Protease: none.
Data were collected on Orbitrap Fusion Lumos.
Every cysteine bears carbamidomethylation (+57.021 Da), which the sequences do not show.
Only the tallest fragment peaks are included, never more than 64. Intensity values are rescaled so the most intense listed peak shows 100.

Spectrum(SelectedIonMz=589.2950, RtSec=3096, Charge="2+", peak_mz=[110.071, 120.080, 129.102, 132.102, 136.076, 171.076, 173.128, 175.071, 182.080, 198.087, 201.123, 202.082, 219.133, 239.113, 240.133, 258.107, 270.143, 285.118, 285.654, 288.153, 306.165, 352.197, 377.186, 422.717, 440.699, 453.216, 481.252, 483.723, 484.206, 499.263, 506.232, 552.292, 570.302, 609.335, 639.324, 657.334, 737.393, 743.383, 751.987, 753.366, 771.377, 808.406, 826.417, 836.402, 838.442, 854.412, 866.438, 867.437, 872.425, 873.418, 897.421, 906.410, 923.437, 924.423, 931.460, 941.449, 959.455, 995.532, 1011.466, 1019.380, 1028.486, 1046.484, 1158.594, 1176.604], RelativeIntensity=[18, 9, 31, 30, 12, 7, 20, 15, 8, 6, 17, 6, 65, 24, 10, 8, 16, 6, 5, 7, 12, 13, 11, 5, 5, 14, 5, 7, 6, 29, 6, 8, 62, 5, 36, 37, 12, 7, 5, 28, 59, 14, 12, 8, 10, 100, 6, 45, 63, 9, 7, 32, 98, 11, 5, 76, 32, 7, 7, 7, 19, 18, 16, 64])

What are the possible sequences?
HTIFASNTSSL
Match confidence: 99%

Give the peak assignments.
110.071: imm. H, 120.080: imm. F, 132.102: y1, 175.071: int. SS, 201.123: y2-H2O, 202.082: int. SN, 219.133: y2, 239.113: b2, 285.654: b5(2+), 288.153: y3-H2O, 306.165: y3, 352.197: b3, 377.186: b7-H2O(2+), 481.252: b4-H2O, 499.263: b4, 552.292: b5-H2O, 570.302: b5, 639.324: b6-H2O, 657.334: b6, 743.383: a7, 753.366: b7-H2O, 771.377: b7, 854.412: b8-H2O, 872.425: b8, 931.460: a9, 941.449: b9-H2O, 959.455: b9, 1028.486: b10-H2O, 1046.484: b10